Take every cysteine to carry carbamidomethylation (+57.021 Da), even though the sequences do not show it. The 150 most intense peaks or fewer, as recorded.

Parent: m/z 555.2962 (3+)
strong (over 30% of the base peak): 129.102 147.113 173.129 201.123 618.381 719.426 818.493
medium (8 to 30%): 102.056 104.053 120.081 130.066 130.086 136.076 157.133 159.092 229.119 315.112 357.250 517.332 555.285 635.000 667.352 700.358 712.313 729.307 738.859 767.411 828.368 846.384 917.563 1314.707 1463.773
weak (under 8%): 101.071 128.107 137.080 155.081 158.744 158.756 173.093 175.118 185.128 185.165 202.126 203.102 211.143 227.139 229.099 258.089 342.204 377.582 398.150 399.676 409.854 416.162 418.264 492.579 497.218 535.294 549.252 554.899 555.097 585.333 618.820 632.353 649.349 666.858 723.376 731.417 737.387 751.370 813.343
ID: TVMPCGTVVTTVTAVK
How sure: 99%
Modified residues: only the fixed ones; Chemical formula: C71H126N18O23S2; Monoisotopic mass: 1662.8685 Da; Mass error: -1.0 ppm; From protein: C2 domain-containing protein 2 (C2CD2, Q9Y426); Protein's organism: Homo sapiens; Neutral mass: 1662.867 Da; Order not fixed by the main ion series: T1-V2, P4-T7, T13-V15
Fragment annotation:
immonium M	104.053
y1-H2O	129.102
y1-NH3	130.086
y1	147.113
internal TA-H2O	155.081
internal TA	173.093
a2	173.129
b2	201.123
b2 isotope	202.126
internal TT	203.102
internal MP	229.099
internal PC	258.089
internal PCG	315.112
internal PCGT	416.162
y4	418.264
y5	517.332
y6	618.381
y13^2	666.858
y7	719.426
y14-H2O^2	723.376
b7-H2O	729.307
y8	818.493
b8-H2O	828.368
b8	846.384
y9	917.563
y13-H2O	1314.707
y14	1463.773

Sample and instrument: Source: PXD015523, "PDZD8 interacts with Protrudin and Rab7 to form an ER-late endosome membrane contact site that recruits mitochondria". Taxon: Homo sapiens. Sample conditions: strain: HCT116; material: cells; treatment: DSP crosslinking; extract: immunoprecipitation, on-bead tryptic digest. The enzyme used for digestion was trypsin. Source instrument: Q Exactive Plus. Where isotope peaks gave a fragment's charge, it was converted to its singly charged m/z.